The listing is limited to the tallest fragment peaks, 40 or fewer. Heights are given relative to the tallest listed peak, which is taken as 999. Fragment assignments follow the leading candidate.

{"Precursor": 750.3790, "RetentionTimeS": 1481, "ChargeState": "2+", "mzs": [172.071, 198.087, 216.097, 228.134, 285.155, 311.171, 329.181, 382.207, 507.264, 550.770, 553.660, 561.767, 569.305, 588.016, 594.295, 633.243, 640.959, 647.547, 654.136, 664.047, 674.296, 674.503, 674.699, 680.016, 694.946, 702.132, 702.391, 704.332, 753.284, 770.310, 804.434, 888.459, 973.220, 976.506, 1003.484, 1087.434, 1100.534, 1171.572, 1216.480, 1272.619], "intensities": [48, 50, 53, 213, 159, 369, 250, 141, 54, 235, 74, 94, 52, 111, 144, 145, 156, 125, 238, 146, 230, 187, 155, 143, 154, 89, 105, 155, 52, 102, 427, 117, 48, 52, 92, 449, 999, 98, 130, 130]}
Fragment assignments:
702.39 → y6
888.46 → y8 +AD
1003.48 → y9 +D
1100.53 → y10 +P
550.77 → y10(2+)
1171.57 → y11 +A
1272.62 → y12 +T
228.13 → b2 +IN
329.18 → b3 +T
311.17 → b3-18
382.21 → b4-18
198.09 → int NT-18
216.10 → int NT
First choice: INTAPDADNWAIAK
ID confidence: 0.90
Chemical formula: C66H102N18O22
Theoretical neutral mass: 1498.7416 Da
Precursor mass error: +1.2 ppm
Backbone bonds with an ion: 6 of 13
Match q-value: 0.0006
Species: Spironucleus salmonicida
Precursor neutral mass: 1498.743 Da

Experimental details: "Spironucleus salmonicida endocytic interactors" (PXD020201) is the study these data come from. The sample derives from Spironucleus salmonicida. The study looks at the endocytic system of Giardia lamblia and related metamonads, including clathrin heavy chain (CHC) and light chain across lineages. For Spironucleus salmonicida, HA-tagged CHC interactors were identified by native (non-cross-linked) co-immunoprecipitation, with co-IPs from non-transgenic wild-type parasites as controls. Sample conditions: extract: native anti-HA co-immunoprecipitation eluate. The digest was prepared with trypsin. Analysis was carried out on Orbitrap Fusion Lumos.